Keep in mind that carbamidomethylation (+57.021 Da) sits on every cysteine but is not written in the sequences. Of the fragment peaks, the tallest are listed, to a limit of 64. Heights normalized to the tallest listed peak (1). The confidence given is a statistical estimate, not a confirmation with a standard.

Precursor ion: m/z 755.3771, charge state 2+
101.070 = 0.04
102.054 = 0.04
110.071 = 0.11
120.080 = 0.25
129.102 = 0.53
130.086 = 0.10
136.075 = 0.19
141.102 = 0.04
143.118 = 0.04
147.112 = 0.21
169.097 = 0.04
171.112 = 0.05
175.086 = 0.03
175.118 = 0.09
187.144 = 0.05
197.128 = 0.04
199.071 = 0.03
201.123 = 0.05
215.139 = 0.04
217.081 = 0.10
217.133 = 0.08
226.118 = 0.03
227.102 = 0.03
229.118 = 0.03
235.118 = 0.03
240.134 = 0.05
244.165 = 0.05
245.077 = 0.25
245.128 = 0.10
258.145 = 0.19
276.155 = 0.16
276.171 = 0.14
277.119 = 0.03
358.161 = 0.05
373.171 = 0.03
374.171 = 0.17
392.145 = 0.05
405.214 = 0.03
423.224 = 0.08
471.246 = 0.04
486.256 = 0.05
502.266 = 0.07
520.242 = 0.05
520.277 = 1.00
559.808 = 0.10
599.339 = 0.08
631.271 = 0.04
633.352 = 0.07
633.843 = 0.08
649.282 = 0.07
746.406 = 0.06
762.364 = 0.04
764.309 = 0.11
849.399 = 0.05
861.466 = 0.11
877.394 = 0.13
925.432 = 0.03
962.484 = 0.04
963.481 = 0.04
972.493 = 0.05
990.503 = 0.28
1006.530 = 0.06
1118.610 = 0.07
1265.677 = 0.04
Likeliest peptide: DEFKEDIIPFEK
Match probability: 99%
Modifications: none
Calculated mass: 1508.7399 Da
Error: -0.2 ppm
Matched intensity: 72%
Cleavages seen: 10 of 11
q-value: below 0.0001
Neutral mass: 1508.740 Da
Peak annotations: {"147.112": "y1", "276.155": "y2", "423.224": "y3", "520.277": "y4", "861.466": "y7", "1118.610": "y9", "559.808": "y9 2+", "1265.677": "y10", "245.077": "b2", "392.145": "b3", "520.242": "b4", "649.282": "b5", "764.309": "b6", "877.394": "b7", "129.102": "y1-H2O", "130.086": "y1-NH3", "258.145": "y2-H2O", "405.214": "y3-H2O", "502.266": "y4-H2O", "631.271": "b5-H2O", "217.081": "a2", "849.399": "a7", "201.123": "int. DI-CO", "217.133": "int. PF-CO", "229.118": "int. DI", "245.128": "int. PF", "276.171": "int. FK", "277.119": "int. EF", "358.161": "int. EDI", "373.171": "int. KED", "374.171": "int. PFE", "471.246": "int. EDII", "486.256": "int. KEDI", "102.054": "imm E", "120.080": "imm F"}

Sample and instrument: The analysed material came from Prevotella intermedia ATCC 25611 = DSM 20706. Sample conditions: strain: ATCC 25611; medium: brain-heart infusion and tryptic soy broth with hemin, vitamin K and cysteine; time: 24 h growth. Digestion protease: trypsin. The instrument in this experiment was Orbitrap Fusion Lumos.